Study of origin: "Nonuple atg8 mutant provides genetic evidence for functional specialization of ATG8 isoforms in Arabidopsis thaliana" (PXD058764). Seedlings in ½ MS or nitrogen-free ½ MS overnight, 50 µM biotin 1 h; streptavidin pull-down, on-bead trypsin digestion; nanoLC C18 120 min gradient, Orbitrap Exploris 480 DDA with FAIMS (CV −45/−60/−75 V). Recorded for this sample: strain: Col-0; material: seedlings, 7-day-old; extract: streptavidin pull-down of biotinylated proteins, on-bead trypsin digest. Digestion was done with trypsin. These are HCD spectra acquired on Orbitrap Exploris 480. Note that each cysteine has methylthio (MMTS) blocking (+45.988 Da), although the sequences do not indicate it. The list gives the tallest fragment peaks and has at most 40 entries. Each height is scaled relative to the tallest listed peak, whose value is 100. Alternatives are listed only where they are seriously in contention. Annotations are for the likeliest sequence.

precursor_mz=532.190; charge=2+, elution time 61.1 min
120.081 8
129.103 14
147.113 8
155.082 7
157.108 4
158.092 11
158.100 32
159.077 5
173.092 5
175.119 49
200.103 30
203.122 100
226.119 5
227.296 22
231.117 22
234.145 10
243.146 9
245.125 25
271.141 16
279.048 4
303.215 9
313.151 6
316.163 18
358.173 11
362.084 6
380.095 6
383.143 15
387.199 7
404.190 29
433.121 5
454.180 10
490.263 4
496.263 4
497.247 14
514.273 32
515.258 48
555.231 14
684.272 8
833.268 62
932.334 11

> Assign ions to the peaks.
129.103  y1-18
147.113  y1
203.122  a2
231.117  b2
234.145  y2
362.084  int(CET-18)
380.095  int(CET)
383.143  y3
454.180  y4
555.231  y5
684.272  y6
833.268  y7
932.334  y8

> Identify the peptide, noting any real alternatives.
MVCETACSK, secure

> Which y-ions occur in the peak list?
y1, y2, y3, y4, y5, y6, y7 and y8.

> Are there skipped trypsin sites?
No, none.